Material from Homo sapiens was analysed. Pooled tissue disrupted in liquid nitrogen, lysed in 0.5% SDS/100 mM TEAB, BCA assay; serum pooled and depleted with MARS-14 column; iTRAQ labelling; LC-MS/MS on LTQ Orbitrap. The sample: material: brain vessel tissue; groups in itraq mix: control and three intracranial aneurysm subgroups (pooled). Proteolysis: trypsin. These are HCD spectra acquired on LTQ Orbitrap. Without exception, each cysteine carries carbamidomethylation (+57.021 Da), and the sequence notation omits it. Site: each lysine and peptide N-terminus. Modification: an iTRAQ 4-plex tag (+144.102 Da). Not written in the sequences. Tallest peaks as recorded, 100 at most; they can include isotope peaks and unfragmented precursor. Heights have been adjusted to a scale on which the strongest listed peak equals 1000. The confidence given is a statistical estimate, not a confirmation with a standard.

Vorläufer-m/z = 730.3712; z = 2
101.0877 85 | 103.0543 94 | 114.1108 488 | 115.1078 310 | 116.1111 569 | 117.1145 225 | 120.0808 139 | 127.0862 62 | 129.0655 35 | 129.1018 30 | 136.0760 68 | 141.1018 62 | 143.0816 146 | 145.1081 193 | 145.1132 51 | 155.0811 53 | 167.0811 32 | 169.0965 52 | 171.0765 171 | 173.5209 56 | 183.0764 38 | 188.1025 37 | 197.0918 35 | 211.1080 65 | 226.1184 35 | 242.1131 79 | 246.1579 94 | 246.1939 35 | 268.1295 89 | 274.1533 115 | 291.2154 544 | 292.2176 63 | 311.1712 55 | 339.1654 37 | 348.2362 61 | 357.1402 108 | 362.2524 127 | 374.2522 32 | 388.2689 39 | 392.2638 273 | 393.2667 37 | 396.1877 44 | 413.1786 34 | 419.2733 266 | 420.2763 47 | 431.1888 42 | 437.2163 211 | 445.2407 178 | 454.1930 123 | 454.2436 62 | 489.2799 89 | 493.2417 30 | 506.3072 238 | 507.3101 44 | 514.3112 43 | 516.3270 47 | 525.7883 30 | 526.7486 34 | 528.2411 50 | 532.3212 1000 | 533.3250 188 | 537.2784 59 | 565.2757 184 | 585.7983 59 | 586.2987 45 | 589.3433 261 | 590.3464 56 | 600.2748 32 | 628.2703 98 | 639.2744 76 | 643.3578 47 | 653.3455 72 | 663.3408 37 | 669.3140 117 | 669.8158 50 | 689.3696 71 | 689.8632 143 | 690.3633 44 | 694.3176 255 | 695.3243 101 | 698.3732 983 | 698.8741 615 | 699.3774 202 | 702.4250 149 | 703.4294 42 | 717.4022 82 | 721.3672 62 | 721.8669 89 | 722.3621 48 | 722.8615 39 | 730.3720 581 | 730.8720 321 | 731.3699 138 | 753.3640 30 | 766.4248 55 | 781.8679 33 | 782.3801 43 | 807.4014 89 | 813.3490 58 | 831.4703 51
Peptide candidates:
1) EYQELM(+15.99)NTK 99%
Calculated monoisotopic mass: 1458.7268 Da; Matched intensity: 61%; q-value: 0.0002; Protein: Keratin, type II cytoskeletal 5 (KRT5, P13647); Species: Homo sapiens
Annotated peaks: 114.1108 reporter; 115.1078 reporter; 116.1111 reporter; 117.1145 reporter; 136.0760 Imm-Y; 145.1081 cleaved tag; 246.1579 a1; 274.1533 b1; 291.2154 y1; 292.2176 y1 M+1; 374.2522 y2-H2O; 392.2638 y2; 393.2667 y2 M+1; 437.2163 b2; 489.2799 y3-NH3; 506.3072 y3; 507.3101 y3 M+1; 537.2784 a3; 565.2757 b3; 589.3433 y4-CH4SO; 590.3464 y4-CH4SO M+1; 653.3455 y4; 694.3176 b4; 695.3243 b4 M+1; 698.3732 parent-CH4SO++; 698.8741 parent-CH4SO++ M+1; 699.3774 parent-CH4SO++ M+2; 702.4250 y5-CH4SO; 703.4294 y5-CH4SO M+1; 721.3672 parent-H2O++; 721.8669 parent-H2O++ M+1; 722.3621 parent-H2O++ M+2; 722.8615 parent-H2O++ M+3; 730.3720 parent++; 730.8720 parent++ M+1; 731.3699 parent++ M+2; 766.4248 y5; 807.4014 b5; 831.4703 y6-CH4SO